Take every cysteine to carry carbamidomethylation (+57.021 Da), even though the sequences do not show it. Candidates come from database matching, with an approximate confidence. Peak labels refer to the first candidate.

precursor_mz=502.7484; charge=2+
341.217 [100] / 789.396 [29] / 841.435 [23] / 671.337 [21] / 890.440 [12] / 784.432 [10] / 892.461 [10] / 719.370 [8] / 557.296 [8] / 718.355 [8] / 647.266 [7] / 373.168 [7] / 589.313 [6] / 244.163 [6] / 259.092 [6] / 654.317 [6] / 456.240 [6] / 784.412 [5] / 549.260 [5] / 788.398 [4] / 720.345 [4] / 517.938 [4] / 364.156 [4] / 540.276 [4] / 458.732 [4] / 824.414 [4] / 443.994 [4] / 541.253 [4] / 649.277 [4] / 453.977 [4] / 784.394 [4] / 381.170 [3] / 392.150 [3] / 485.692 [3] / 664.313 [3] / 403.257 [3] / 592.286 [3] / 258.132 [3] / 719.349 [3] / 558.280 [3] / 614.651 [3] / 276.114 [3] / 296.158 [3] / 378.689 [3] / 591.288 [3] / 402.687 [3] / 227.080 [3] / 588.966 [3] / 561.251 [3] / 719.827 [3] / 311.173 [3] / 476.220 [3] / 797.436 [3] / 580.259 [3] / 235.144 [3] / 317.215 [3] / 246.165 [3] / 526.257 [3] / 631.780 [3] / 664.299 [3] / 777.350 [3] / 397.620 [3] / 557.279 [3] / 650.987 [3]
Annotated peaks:
y2+ +PK: 244.163
y3+ +P: 341.217
y4+ +D: 456.240
y5+ +T: 557.296
y6+ +N: 671.337
y7+ +I: 784.412
y8+ +G: 841.435
b5+: 549.260
b6+ +D: 664.299
y5-NH3+: 540.276
y6-NH3+: 654.317
y8-NH3+: 824.414
b6-NH3+: 647.266
Possible peptides:
1. YGINTDPPK (high, 90%)
Formula: C45H69N11O15
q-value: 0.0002
From protein: Splicing factor 3B subunit 6 (SF3B6, Q9Y3B4)
Protein positions: 117-125
Taxon: Homo sapiens
Observed mass: 1003.482 Da
Stretches of unproven order: P8-K9

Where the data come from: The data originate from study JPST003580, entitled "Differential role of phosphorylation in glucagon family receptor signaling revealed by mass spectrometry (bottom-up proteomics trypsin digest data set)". The biological material was derived from Homo sapiens. Recorded for this sample: strain: FreeStyle 293-F; material: cells; treatment: biotinylated GCGR agonist; dose: 1 µM; time: 10 min. Digestion was done with trypsin.